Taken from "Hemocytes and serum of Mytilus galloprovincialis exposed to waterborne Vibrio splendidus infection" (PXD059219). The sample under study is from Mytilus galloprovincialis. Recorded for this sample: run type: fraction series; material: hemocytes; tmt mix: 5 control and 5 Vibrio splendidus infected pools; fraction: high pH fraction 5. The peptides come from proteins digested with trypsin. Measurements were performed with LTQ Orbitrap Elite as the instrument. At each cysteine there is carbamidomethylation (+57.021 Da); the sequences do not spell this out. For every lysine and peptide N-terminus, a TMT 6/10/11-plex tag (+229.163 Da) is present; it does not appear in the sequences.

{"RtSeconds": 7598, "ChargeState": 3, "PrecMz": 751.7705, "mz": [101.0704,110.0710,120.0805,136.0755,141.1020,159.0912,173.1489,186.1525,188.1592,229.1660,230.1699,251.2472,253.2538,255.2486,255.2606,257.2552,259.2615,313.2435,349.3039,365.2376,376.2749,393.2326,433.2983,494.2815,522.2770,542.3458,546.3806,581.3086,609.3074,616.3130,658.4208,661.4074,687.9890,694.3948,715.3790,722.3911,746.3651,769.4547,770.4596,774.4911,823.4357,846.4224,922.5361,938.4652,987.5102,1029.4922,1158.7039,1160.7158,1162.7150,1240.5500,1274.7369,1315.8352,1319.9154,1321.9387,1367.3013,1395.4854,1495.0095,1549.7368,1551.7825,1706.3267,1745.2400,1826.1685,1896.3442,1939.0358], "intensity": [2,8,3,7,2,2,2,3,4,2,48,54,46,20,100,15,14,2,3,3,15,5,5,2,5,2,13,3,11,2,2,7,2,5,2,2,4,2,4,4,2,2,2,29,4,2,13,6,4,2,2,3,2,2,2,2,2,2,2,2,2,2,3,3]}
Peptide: YESLTDPSKLDLGK
P(correct): 99%
PTMs: only the fixed ones
Chemical formula: C93[13C]12H172N19[15N]3O31
Mass error: +1.1 ppm
Bonds covered: 11 of 13
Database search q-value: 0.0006
Order taken from the database: P7-K9
Peak identities: 376.27 [y1], 433.30 [y2], 546.38 [y3], 661.41 [y4], 774.49 [y5], 1315.84 [y8], 658.42 [y8++], 393.23 [b1], 522.28 [b2], 609.31 [b3], 722.39 [b4], 823.44 [b5], 938.47 [b6], 365.24 [a1], 494.28 [a2], 581.31 [a3], 694.39 [a4], 542.35 [int PSK], 770.46 [int PSKLD], 136.08 [imm Y], 230.17 [whole tag]